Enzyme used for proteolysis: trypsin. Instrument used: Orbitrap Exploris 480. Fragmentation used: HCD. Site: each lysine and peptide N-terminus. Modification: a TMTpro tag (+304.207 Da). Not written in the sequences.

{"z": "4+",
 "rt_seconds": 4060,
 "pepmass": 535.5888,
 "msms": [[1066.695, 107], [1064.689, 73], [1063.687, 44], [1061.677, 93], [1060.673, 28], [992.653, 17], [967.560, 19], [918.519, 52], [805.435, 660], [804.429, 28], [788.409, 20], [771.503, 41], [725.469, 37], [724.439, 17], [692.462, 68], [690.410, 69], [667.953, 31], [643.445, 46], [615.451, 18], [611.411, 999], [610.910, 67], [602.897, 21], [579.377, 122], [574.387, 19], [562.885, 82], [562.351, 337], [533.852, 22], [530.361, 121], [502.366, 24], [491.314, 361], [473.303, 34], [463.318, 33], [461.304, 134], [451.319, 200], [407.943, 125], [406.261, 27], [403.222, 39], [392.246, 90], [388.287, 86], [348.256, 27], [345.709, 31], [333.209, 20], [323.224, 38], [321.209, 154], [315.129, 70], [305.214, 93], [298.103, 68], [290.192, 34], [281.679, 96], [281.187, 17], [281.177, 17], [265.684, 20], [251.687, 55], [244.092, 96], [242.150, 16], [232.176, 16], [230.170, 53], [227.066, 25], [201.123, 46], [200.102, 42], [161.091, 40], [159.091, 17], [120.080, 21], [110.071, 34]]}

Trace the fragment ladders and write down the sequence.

From precursor m/z 535.5888 and charge 4+, the neutral mass comes to 2138.326 Da.

The y series goes from the C-terminus, and its starting value is water plus a proton (19.018):
y1 451.319: +432.301 = K(+304.21)
y2 579.377: +128.058 = Q
y3 692.462: +113.085 = L/I
Between the last y ion and the whole peptide (MH+): 1446.87 = residues not identified by this step

b ions: N-terminus first, starting mass one proton (1.007):
b1 392.246: +391.239 = S with the terminal +304.21
b2 491.314: +99.068 = V
b3 562.351: +71.037 = A
b4 690.410: +128.059 = Q
b5 805.435: +115.025 = D
b6 918.519: +113.084 = L/I

The complement of y 692.462 lies 529.36 from b 918.519: tentatively K(+304.21) + P, order unknown

Putting the steps together: SVAQDL[gap 529.36]LQK. This is not a full sequence. I and L are not distinguished.

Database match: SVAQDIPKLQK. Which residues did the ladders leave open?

529.36 = PK[TMTpro] (calculated 529.355)
The peptide's calculated mass is 2138.324 Da.

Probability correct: 99%
Fragment matches:
* 451.319 = y1+ +K
* 579.377 = y2+ +Q
* 290.192 = y2++
* 692.462 = y3+ +L
* 562.885 = y4++ +K
* 611.411 = y5++ +P
* 407.943 = y5+++
* 667.953 = y6++ +I
* 725.469 = y7++ +D
* 392.246 = b1+ +S
* 491.314 = b2+ +V
* 562.351 = b3+ +A
* 690.410 = b4+ +Q
* 805.435 = b5+ +D
* 918.519 = b6+ +I
* 724.439 = b8++ +PK
* 281.679 = y2-NH3++
* 602.897 = y5-NH3++
* 473.303 = b2-H2O+
* 788.409 = b5-NH3+
* 463.318 = a2+
* 200.102 = internal AQ
* 242.150 = internal LQ
* 244.092 = internal QD
* 315.129 = internal AQD
* 502.366 = internal PK-CO
* 530.361 = internal PK
* 643.445 = internal IPK
* 771.503 = internal PKLQ
* 305.214 = cleaved tag